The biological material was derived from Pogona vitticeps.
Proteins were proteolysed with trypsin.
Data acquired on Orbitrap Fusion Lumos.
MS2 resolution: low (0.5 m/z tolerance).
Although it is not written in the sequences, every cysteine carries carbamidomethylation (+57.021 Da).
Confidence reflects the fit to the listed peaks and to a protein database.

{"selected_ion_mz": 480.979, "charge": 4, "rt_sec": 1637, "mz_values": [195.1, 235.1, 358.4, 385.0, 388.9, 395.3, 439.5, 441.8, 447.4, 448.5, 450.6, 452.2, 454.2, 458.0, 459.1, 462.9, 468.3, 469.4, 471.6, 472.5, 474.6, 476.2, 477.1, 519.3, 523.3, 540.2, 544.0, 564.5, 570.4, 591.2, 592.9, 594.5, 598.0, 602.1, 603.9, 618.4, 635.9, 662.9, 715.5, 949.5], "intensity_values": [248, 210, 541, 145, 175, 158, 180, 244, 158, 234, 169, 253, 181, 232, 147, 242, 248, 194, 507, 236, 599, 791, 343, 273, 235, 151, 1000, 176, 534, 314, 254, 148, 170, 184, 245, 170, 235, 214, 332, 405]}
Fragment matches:
  544.0 y9²⁺
  358.4 y6²⁺
  949.5 y8
  715.5 y6
  519.3 y4
  452.2 b4
  195.1 b2
  603.9 b11²⁺
  635.9 y11²⁺
  523.3 b5
  618.4 y5
  395.3 y10³⁺
Sequences that fit:
#1 GHQEAQSPHPHPVDQEK, 0.99
Formula: C81H121N27O28 | Calculated mass: 1919.8874 Da | Intensity explained: 36% | Bonds covered: 10 of 16 | Taxon: Pogona vitticeps | Order not shown by the fragments: G1-H2, Q3-E4, P10-H11, D14-K17